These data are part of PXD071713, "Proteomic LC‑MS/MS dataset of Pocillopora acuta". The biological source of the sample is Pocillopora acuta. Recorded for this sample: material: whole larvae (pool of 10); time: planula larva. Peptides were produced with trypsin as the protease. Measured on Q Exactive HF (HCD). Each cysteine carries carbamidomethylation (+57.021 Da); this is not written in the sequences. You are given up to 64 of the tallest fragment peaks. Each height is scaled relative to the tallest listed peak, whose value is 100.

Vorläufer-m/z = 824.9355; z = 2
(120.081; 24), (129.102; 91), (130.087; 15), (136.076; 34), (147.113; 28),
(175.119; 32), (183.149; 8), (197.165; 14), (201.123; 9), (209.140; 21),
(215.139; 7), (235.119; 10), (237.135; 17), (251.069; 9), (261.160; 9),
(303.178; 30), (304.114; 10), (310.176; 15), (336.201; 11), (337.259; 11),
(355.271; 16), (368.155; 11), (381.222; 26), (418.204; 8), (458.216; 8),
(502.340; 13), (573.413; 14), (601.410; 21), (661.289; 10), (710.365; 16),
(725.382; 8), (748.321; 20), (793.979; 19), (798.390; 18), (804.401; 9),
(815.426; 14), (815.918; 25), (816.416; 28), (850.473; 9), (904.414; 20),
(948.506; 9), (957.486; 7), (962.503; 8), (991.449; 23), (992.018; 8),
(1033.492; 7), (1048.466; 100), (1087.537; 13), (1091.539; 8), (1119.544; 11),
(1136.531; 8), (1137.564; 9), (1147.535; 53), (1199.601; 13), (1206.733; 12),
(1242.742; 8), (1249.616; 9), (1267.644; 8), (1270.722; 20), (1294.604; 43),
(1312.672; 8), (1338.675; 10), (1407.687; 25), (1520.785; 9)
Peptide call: KLLFVGSGVSGGEDGAR - very high
Mods: none | Intensity explained: 44% | Bond coverage: 12 of 16 | Observed mass: 1647.856 Da | Order not fixed by the main ion series: G8-V9, G11-E13, G15-A16
Peak annotations:
(120.081; 24) "immonium F", (129.102; 91) "n/a", (130.087; 15) "n/a", (136.076; 34) "n/a", (147.113; 28) "n/a",
(175.119; 32) "y1", (183.149; 8) "n/a", (197.165; 14) "n/a", (201.123; 9) "n/a", (209.140; 21) "n/a",
(215.139; 7) "n/a", (235.119; 10) "n/a", (237.135; 17) "n/a", (251.069; 9) "n/a", (261.160; 9) "LF internal",
(303.178; 30) "y3", (304.114; 10) "n/a", (310.176; 15) "n/a", (336.201; 11) "n/a", (337.259; 11) "b3-18",
(355.271; 16) "b3", (368.155; 11) "n/a", (381.222; 26) "n/a", (418.204; 8) "y4", (458.216; 8) "n/a",
(502.340; 13) "b4", (573.413; 14) "a5", (601.410; 21) "b5", (661.289; 10) "y7", (710.365; 16) "n/a",
(725.382; 8) "n/a", (748.321; 20) "y8", (793.979; 19) "n/a", (798.390; 18) "n/a", (804.401; 9) "n/a",
(815.426; 14) "n/a", (815.918; 25) "n/a", (816.416; 28) "p-17^2", (850.473; 9) "n/a", (904.414; 20) "y10",
(948.506; 9) "n/a", (957.486; 7) "n/a", (962.503; 8) "n/a", (991.449; 23) "y11", (992.018; 8) "n/a",
(1033.492; 7) "n/a", (1048.466; 100) "y12", (1087.537; 13) "n/a", (1091.539; 8) "n/a", (1119.544; 11) "n/a",
(1136.531; 8) "n/a", (1137.564; 9) "n/a", (1147.535; 53) "y13", (1199.601; 13) "n/a", (1206.733; 12) "n/a",
(1242.742; 8) "n/a", (1249.616; 9) "n/a", (1267.644; 8) "n/a", (1270.722; 20) "n/a", (1294.604; 43) "y14",
(1312.672; 8) "n/a", (1338.675; 10) "n/a", (1407.687; 25) "y15", (1520.785; 9) "y16"